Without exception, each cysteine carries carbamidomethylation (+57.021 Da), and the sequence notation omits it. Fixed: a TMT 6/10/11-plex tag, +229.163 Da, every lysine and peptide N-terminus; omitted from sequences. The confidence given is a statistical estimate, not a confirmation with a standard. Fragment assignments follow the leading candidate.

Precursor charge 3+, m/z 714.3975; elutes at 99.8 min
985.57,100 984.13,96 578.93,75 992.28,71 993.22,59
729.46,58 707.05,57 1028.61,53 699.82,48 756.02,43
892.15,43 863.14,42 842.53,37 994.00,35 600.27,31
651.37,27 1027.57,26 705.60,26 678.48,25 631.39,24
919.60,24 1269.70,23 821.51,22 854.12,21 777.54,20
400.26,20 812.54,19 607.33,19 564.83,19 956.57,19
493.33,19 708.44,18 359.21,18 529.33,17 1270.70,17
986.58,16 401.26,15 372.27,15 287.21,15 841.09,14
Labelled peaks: 287.21 y2-NH3 | 359.21 b1 | 400.26 y3-NH3 or y11+++ | 493.33 y9++ | 529.33 b3 | 578.93 b9++ | 600.27 y11++ or b4 | 631.39 y5 | 707.05 y13++ | 708.44 precursor-H2O+++ | 729.46 b5 | 756.02 b13++ | 812.54 b14++ | 842.53 b6 or y16++ | 854.12 b15-H2O++ | 863.14 b15++ | 892.15 y17++ | 919.60 b16++ | 984.13 b17++ | 985.57 y9 | 986.58 y9 13C
Assignment: EVAAELTGRPGAELTLER
Posterior probability: 0.99
Chemical formula: C89[13C]4H158N25[15N]O31; Matched intensity: 59%; Protein match: Valine--tRNA ligase, mitochondrial (VARS2, Q5ST30); Protein positions: 561-578; Organism: Homo sapiens

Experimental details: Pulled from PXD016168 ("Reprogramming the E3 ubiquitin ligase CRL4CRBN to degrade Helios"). Species of origin: Homo sapiens. The sample: run type: fraction series; strain: Jurkat; material: cells; health: T-cell acute lymphoblastic leukemia cell line; time: 4 hours; tmt channels: vehicle (DMSO) x3, ALV1 1 µM, ALV2 1 µM; fraction: 7. Cleaved with trypsin. Note that the data were acquired on Orbitrap Fusion Lumos with CID fragmentation. Expect fragment mass errors of up to 0.5 m/z.